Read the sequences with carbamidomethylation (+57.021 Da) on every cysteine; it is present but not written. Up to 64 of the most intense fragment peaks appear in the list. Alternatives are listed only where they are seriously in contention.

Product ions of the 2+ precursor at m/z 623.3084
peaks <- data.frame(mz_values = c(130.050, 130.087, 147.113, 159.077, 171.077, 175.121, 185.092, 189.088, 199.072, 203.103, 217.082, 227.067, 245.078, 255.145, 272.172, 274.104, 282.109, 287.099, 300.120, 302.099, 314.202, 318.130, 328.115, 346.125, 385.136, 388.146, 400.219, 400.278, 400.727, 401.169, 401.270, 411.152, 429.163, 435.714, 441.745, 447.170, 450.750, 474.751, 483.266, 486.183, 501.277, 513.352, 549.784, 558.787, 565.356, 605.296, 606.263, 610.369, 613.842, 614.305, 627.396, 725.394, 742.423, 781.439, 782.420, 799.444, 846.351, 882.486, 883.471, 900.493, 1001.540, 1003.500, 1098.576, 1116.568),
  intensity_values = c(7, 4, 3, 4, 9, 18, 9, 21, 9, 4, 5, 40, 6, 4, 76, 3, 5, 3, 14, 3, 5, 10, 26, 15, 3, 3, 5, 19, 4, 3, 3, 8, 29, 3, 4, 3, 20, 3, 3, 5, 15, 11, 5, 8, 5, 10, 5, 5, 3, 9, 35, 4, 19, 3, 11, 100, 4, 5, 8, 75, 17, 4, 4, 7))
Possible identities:
- [Acetyl]-SDTTGDNLKPR [very high, 99%]
Modifications: acetylation on the N-terminus | Elemental formula: C50H84N16O21 | Monoisotopic mass: 1244.5997 Da | Backbone bonds with an ion: 10 of 10 | From protein: UDP-galactose 4-epimerase (692916, Q2F5U7) | Order not fixed by the main ion series: none
Annotated peaks:
b1 130.050
internal TG 159.077
y1 175.121
internal TT-H2O 185.092
internal TT 203.103
a2 217.082
b2-H2O 227.067
b2 245.078
y2-NH3 255.145
y2 272.172
internal TGD 274.104
internal GDN 287.099
y5++ 314.202
a3 318.130
b3-H2O 328.115
b3 346.125
internal TGDN 388.146
b4-H2O 429.163
y8-H2O++ 441.745
b4 447.170
y8++ 450.750
b5-H2O 486.183
y9++ 501.277
y4 513.352
y10-H2O++ 549.784
y10++ 558.787
y5-NH3 610.369
precursor-H2O++ 614.305
y5 627.396
y6-NH3 725.394
y6 742.423
y7-H2O 781.439
y7-NH3 782.420
y7 799.444
b8 846.351
y8-H2O 882.486
y8-NH3 883.471
y8 900.493
y9 1001.540
y10 1116.568

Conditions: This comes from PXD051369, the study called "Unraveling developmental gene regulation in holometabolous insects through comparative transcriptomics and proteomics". Sample species: Bombyx mori. Proteolytic enzyme: trypsin. Acquisition: HCD on Orbitrap Exploris 480.